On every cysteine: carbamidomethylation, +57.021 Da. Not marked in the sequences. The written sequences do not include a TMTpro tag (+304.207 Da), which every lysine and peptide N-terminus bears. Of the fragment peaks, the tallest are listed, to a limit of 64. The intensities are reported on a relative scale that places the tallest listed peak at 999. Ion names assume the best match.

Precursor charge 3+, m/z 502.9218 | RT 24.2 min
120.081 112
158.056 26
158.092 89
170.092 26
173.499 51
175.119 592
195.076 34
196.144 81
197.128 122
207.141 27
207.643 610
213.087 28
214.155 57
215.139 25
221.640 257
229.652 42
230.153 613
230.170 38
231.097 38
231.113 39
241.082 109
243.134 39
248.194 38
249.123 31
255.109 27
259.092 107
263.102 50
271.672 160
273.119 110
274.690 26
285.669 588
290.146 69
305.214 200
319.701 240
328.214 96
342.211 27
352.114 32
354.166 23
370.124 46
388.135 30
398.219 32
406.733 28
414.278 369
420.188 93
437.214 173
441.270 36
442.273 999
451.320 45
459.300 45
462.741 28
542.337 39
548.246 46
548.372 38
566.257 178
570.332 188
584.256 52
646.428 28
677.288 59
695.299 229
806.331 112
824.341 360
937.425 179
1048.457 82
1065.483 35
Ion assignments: 175.12 y1, 290.15 y2, 437.21 y3, 566.26 y4, 695.30 y5, 824.34 y6, 937.43 y7, 1065.48 y8, 442.27 b1, 221.64 b1^2, 570.33 b2, 285.67 b2^2, 342.21 b3^2, 406.73 b4^2, 158.09 y1-NH3, 273.12 y2-NH3, 420.19 y3-NH3, 548.25 y4-H2O, 677.29 y5-H2O, 806.33 y6-H2O, 1048.46 y8-NH3, 398.22 b4-NH3^2, 462.74 b5-NH3^2, 414.28 a1, 542.34 a2, 215.14 int IE-CO, 231.10 int EE-CO, 241.08 int EE-H2O, 243.13 int IE, 259.09 int EE, 263.10 int FD, 370.12 int EEE-H2O, 388.14 int EEE, 120.08 imm F, 305.21 intact tag
Plausible peptides:
  HQIEEEFDR, probability 0.99
Modified residues: only the fixed ones
Calculated mass: 1505.7435 Da
Error: +0.0 ppm
Intensity explained: 68%
Cleavages seen: 8 of 8
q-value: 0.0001
Protein match: Huntingtin (Htt, P51111)
Position in protein: 3069-3077
Protein's organism: Rattus norvegicus
Neutral mass: 1505.744 Da
Stretches of unproven order: none

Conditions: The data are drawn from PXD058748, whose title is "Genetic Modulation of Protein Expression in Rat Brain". Sampled organism(s): Rattus norvegicus. The sample: material: whole brain. The enzyme used for digestion was trypsin. MS instrument: Orbitrap Fusion | fragmentation: HCD.